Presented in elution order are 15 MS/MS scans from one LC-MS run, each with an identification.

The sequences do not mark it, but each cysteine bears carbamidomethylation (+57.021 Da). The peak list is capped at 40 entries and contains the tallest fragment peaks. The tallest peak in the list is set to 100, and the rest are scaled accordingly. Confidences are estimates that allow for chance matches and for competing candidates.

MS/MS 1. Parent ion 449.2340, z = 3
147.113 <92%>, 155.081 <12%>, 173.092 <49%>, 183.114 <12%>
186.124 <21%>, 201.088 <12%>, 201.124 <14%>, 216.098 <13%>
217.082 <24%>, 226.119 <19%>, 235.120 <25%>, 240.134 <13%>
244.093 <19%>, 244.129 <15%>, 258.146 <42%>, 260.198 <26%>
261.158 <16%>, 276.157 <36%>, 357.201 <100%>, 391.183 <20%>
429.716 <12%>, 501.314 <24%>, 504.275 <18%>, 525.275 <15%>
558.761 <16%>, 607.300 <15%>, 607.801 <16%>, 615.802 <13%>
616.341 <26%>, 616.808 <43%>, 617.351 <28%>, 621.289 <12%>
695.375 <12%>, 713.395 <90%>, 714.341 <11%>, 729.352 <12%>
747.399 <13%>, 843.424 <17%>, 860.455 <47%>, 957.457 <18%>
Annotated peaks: y1 = 147.113 | y2 = 276.157 | y3 = 391.183 | y4 = 504.275 | y5 = 617.351 | y10++ = 616.808 | b6 = 729.352 | y2-H2O = 258.146 | y10-H2O++ = 607.801 | a2 = 201.124
ID: IDEQDKIIDEK
Est. probability: 99%
Runners-up: -
Mods: none

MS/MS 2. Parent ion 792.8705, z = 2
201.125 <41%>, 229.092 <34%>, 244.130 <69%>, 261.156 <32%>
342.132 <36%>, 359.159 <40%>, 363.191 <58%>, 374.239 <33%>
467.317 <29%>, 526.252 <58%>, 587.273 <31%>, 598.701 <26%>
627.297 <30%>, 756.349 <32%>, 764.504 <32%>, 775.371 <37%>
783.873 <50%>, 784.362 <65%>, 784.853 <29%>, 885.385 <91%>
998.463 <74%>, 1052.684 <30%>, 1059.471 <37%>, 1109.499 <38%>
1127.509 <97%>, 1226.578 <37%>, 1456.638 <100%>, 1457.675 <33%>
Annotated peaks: y3 = 363.191 | y4 = 526.252 | y5 = 627.297 | y6 = 756.349 | y7 = 885.385 | y8 = 998.463 | y9 = 1127.509 | y10 = 1226.578 | y12 = 1456.638 | b2 = 244.130 | b3 = 359.159 | b5 = 587.273 | b9 = 1059.471 | y9-H2O = 1109.499 | b3-NH3 = 342.132 | p-H2O++ = 783.873 | p-NH3++ = 784.362
ID: KDDVEIEETYSEK
Est. probability: 99%
Runners-up: -
Mods: none

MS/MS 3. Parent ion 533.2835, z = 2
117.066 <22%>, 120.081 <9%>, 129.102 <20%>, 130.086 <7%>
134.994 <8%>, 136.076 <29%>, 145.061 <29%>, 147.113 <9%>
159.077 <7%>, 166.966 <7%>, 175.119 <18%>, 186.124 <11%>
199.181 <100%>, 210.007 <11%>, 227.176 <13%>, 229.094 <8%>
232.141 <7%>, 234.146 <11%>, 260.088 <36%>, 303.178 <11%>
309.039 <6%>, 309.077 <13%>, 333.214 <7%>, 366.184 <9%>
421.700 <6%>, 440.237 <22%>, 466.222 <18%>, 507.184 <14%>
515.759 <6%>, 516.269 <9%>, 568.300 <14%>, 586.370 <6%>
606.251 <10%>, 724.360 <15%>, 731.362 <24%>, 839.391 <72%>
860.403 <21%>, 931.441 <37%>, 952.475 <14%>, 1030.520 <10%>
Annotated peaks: y1 = 147.113 | y2 = 234.146 | y3 = 333.214 | y6 = 724.360 | y7 = 839.391 | y8 = 952.475 | b2 = 227.176 | y1-H2O = 129.102 | y1-NH3 = 130.086 | a2 = 199.181 | int DYNN = 507.184 | immonium Y = 136.076
ID: LIDYNNVSK
Est. probability: 99%
Runners-up: -
Mods: none

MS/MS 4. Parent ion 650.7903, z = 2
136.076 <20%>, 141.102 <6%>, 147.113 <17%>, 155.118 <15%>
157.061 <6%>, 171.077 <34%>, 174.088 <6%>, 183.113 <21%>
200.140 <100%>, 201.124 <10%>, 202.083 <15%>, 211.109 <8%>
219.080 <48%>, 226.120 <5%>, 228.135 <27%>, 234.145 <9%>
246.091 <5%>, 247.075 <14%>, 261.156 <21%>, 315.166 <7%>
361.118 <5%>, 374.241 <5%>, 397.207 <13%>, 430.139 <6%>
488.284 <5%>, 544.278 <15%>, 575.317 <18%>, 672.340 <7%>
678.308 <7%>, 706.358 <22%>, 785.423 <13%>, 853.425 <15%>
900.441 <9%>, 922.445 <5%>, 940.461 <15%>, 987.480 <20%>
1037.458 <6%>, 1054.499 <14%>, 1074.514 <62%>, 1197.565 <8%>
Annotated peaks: y1 = 147.113 | y2 = 261.156 | y3 = 374.241 | y4 = 488.284 | y5 = 575.317 | y6 = 706.358 | y7 = 853.425 | y8 = 940.461 | y9 = 1054.499 | b2 = 247.075 | b3 = 361.118 | y8-H2O = 922.445 | b4-H2O = 430.139 | a2 = 219.080
ID: DMNSFMSNINK
Est. probability: 99%
Runners-up: -
Mods: none
Likely also present: NLSSDLQFYSK [z=2] - b2 = 228.135 | y2 = 234.145 | b3 = 315.166 | y3 = 397.207 | y4 = 544.278 | y5 = 672.340 | y6 = 785.423 | y8 = 987.480 | y9 = 1074.514

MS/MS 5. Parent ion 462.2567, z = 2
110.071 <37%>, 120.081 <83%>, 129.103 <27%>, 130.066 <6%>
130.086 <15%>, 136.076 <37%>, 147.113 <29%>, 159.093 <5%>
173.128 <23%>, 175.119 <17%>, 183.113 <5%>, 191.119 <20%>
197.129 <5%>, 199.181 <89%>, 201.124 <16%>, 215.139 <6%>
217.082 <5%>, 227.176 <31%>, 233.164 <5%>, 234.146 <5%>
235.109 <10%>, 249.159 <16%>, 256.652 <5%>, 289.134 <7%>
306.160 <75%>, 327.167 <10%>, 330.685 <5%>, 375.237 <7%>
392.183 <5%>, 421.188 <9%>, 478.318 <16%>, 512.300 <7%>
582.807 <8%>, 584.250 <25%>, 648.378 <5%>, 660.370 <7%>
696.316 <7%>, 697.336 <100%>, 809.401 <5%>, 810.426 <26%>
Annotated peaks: y1 = 175.119 | y2 = 306.160 | y3 = 421.188 | y4 = 584.250 | y5 = 697.336 | y6 = 810.426 | b2 = 227.176 | y2-NH3 = 289.134 | a2 = 199.181 | int LYD = 392.183 | immonium Y = 136.076
ID: IILYDMR
Est. probability: 99%
Runners-up: -
Mods: none

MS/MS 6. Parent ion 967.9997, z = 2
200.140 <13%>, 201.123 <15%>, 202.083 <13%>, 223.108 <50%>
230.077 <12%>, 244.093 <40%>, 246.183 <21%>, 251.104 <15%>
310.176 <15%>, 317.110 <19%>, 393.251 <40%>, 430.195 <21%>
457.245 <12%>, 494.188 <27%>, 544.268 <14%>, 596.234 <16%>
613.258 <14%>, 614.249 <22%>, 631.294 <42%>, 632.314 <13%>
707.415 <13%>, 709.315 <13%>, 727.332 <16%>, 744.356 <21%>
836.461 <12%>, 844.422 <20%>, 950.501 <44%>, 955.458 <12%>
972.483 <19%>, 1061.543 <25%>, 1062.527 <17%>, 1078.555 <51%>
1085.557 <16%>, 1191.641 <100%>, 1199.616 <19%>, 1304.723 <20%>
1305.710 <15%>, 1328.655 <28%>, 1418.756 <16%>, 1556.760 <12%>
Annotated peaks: y2 = 246.183 | y3 = 393.251 | y6 = 707.415 | y7 = 836.461 | y8 = 950.501 | y9 = 1078.555 | y10 = 1191.641 | y11 = 1304.723 | y12 = 1418.756 | b2 = 201.123 | b4 = 430.195 | b7 = 744.356 | y9-NH3 = 1061.543 | b6-H2O = 613.258 | b6-NH3 = 614.249 | b7-NH3 = 727.332 | int SN = 202.083 | int ND = 230.077 | int NE = 244.093 | int SND = 317.110
ID: LSNDSNILQNENSIFVK
Est. probability: 99%
Runners-up: -
Mods: none
Likely also present: SYQDIENLQNVSSFYK [z=2] - b2 = 251.104 | y2 = 310.176 | y3 = 457.245 | b4 = 494.188 | y7 = 844.422 | y8 = 972.483 | y10 = 1199.616 | y11 = 1328.655 | y13 = 1556.760

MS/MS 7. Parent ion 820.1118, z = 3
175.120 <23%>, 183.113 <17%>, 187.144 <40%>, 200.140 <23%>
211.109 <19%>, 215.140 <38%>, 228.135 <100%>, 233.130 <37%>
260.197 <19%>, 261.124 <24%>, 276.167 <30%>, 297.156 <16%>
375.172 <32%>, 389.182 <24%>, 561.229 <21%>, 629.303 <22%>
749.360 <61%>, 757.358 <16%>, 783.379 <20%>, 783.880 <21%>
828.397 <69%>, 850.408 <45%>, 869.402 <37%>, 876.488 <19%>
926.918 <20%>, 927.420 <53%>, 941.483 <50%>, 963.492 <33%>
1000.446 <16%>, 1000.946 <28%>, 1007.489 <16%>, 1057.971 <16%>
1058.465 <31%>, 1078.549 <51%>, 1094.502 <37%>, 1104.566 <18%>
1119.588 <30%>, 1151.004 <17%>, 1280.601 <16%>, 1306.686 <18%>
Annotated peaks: y1 = 175.120 | y6 = 749.360 | y7 = 850.408 | y8 = 963.492 | y10 = 1119.588 | b2 = 215.140 | a2 = 187.144
ID: TLLQCGLKPSQIGVITPYEGQR
Est. probability: 90%
Runners-up: -
Mods: only the fixed ones
Likely also present: LNLSVTSPYNADFDGDEMNLHLAQSHETR [z=4] - b2 = 228.135 | y2 = 276.167 | y5 = 629.303 | y6 = 757.358 | y7 = 828.397 | y8 = 941.483 | y9 = 1078.549

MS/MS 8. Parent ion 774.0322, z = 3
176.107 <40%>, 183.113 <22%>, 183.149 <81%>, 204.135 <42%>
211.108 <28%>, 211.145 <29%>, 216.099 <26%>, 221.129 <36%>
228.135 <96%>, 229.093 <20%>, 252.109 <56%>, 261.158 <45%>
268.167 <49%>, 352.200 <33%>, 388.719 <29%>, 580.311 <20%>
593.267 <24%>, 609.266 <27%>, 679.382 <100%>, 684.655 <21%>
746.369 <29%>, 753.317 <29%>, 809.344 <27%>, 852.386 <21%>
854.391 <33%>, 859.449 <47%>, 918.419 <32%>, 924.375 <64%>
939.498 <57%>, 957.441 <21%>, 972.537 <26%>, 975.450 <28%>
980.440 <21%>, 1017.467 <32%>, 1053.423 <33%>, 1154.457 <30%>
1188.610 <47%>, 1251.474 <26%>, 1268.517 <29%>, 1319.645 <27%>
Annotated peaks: y2 = 261.158 | y5 = 593.267 | y7 = 809.344 | y8 = 924.375 | y9 = 1053.423 | y10 = 1154.457 | y11 = 1268.517 | b3 = 352.200 | b5 = 580.311 | b6 = 679.382 | b7++ = 388.719 | b8 = 939.498 | y11-NH3 = 1251.474
ID: TLHIDVPYLNTEDDTNSMNK
Est. probability: 99%
Runners-up: -
Mods: none

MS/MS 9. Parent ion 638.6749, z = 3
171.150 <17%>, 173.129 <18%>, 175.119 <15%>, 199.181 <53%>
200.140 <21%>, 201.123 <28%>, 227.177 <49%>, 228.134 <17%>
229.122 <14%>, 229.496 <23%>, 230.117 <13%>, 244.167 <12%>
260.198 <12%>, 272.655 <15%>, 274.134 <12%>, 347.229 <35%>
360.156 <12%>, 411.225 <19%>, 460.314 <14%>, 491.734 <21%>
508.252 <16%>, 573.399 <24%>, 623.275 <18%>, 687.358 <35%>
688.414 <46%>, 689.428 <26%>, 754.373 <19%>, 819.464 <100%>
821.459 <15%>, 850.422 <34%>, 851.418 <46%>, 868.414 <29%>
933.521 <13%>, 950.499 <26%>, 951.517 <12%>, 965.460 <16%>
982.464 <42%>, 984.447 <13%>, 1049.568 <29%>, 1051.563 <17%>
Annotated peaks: y2 = 260.198 | y3 = 347.229 | y4 = 460.314 | y5 = 573.399 | y7 = 819.464 | b2 = 229.122 | b7 = 754.373 | b8 = 868.414 | b9 = 982.464 | b9++ = 491.734 | b6-H2O = 623.275 | a2 = 201.123 | int II-CO = 199.181 | int LN-CO = 200.140 | int II = 227.177 | int LN = 228.134 | int LMD = 360.156
ID: EVHTSSLNNLMDIISIK
Est. probability: 99%
Runners-up: -
Mods: none

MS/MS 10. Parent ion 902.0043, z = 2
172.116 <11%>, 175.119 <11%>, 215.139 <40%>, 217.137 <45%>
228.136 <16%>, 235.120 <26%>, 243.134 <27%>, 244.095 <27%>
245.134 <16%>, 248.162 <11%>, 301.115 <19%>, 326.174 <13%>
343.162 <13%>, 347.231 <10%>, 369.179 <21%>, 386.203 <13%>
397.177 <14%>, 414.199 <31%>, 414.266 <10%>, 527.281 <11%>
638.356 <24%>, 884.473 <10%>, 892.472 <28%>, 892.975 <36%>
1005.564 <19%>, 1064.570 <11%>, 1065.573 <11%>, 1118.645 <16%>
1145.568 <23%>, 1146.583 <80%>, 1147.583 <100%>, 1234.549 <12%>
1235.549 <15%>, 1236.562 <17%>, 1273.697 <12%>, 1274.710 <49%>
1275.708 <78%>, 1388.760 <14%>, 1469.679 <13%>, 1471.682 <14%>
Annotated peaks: y2 = 248.162 | y3 = 347.231 | y9 = 1005.564 | y10 = 1118.645 | b2 = 243.134 | a2 = 215.139
ID: ELLTNNIDMSLLVVTK
Est. probability: 90%
Runners-up: -
Mods: none

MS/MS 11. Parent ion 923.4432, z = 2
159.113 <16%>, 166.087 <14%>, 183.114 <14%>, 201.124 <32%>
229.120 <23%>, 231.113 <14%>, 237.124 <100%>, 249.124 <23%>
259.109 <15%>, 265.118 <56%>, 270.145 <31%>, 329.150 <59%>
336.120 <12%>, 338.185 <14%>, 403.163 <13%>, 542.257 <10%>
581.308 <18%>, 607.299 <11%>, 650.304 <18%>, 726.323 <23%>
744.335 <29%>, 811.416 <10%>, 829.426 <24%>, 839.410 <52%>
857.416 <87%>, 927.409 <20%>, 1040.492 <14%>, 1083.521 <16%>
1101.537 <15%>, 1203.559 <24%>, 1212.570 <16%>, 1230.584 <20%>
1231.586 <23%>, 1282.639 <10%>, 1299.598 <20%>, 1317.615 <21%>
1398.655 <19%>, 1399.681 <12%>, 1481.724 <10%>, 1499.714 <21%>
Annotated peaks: y1 = 166.087 | y2 = 329.150 | b7 = 744.335 | b8 = 857.416 | b10 = 1101.537 | b11 = 1230.584 | b12 = 1317.615 | b2-H2O = 259.109 | b4-H2O = 403.163 | b7-H2O = 726.323 | b8-H2O = 839.410 | b10-H2O = 1083.521 | b11-H2O = 1212.570 | b12-H2O = 1299.598 | b12-H2O++ = 650.304 | b14-H2O = 1499.714 | a2 = 249.124 | a8 = 829.426 | int VT-H2O = 183.114 | int VT = 201.124 | int TY-CO = 237.124 | int TY = 265.118 | int SHL = 338.185 | b11 isotope = 1231.586
ID: EFGSVSHLPFESVTYF
Est. probability: 90%
Runners-up: -
Mods: none

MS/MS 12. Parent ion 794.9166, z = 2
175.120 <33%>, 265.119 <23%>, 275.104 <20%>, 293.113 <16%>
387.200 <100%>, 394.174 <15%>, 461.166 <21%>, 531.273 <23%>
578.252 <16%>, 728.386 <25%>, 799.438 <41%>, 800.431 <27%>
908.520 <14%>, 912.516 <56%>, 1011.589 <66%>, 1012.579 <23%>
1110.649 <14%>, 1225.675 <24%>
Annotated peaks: y1 = 175.120 | y3 = 387.200 | y6 = 728.386 | y7 = 799.438 | y8 = 912.516 | y9 = 1011.589 | y10 = 1110.649 | y11 = 1225.675 | b2 = 293.113 | b5 = 578.252 | b2-H2O = 275.104 | b4-H2O = 461.166 | a2 = 265.119
ID: EYADVVIAILDPDR
Est. probability: 99%
Runners-up: -
Mods: none

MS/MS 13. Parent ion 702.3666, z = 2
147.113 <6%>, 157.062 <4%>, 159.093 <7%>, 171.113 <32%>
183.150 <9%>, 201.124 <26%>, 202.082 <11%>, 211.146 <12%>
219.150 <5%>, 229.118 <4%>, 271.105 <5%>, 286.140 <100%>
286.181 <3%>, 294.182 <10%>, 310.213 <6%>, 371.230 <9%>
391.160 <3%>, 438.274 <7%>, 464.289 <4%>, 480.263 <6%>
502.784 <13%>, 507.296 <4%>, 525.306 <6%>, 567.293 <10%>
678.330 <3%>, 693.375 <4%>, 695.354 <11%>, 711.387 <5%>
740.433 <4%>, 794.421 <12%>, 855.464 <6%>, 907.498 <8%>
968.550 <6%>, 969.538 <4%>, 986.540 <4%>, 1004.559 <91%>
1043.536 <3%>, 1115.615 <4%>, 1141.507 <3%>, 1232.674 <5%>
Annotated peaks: y1 = 147.113 | y2 = 294.182 | y4 = 464.289 | y6 = 740.433 | y7 = 855.464 | y8 = 968.550 | y9 = 1115.615 | b2 = 202.082 | b3-H2O = 271.105
ID: SNSFLDYLGIFK
Est. probability: 90%
Runners-up: -
Mods: none
Likely also present: GIDIPLVQSWFK [z=2] - b2 = 171.113 | b3 = 286.140 | y3 = 480.263 | y4 = 567.293 | y5 = 695.354 | y6 = 794.421 | y8 = 1004.559 | y10 = 1232.674

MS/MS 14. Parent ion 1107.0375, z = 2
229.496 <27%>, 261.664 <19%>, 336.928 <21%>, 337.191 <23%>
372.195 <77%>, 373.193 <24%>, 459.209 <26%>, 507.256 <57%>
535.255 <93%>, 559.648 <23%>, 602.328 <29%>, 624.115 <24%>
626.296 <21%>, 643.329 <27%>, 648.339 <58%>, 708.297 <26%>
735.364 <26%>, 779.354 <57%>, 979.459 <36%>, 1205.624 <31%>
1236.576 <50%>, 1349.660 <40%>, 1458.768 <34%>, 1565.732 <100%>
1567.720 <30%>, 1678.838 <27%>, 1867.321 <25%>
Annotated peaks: y6 = 779.354 | y8 = 979.459 | y10 = 1236.576 | y11 = 1349.660 | y13 = 1565.732 | y14 = 1678.838 | b3 = 372.195 | b4 = 535.255 | b5 = 648.339 | b6 = 735.364 | int SELE = 459.209
ID: [Gln->pyro-Glu]-QLFYISELEQSIACYHTK
Est. probability: 90%
Runners-up: -
Mods: cyclisation to pyroglutamate on the N-terminus

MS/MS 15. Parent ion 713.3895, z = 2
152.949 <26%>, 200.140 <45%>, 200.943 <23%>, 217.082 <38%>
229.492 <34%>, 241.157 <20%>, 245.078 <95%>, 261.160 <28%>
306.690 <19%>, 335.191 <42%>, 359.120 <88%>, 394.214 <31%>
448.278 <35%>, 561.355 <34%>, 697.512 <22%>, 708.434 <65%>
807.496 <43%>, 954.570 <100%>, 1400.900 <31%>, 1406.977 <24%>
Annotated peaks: y3 = 335.191 | y4 = 448.278 | y5 = 561.355 | y6 = 708.434 | y7 = 807.496 | y8 = 954.570 | b2 = 245.078 | b3 = 359.120 | a2 = 217.082 | int IF = 261.160 | int FVF = 394.214
ID: DENIFVFLLSTK
Est. probability: 99%
Runners-up: -
Mods: none

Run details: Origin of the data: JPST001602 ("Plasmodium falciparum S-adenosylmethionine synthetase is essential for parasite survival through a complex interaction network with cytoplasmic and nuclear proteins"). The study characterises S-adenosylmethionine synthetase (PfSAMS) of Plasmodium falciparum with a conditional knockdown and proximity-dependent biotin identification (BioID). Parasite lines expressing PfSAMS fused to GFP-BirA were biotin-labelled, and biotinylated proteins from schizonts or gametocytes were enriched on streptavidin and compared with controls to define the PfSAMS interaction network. Proteins were proteolysed with trypsin. The peptide ions were fragmented by HCD.